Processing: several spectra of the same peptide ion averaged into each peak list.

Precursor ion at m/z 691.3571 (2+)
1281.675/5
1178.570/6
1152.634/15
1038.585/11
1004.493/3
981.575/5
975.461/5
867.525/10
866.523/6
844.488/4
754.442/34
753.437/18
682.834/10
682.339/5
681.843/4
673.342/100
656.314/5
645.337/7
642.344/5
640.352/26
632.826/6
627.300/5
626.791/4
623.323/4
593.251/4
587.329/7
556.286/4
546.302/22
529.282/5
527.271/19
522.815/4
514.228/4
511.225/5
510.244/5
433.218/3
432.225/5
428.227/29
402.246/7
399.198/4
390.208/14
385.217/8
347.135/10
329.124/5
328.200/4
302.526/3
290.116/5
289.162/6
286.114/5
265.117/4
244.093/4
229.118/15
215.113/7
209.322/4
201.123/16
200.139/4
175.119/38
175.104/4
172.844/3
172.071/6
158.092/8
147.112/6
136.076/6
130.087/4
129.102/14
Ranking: {"VEN[Deamidated]GN[Deamidated]IILHTNR": 0.99}
Protein match: Thioredoxin reductase (trxB, P0A9P4); Species: Escherichia coli
Identified fragments: 158.09: y1-17; 175.12: y1; 201.12: a2; 229.12: b2; 289.16: y2; 390.21: y3; 510.24: y4-17; 527.27: y4; 623.32: y5-17; 640.35: y5; 753.44: y6; 866.52: y7

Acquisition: Taxonomy: Escherichia coli. Precursor fragmentation: HCD.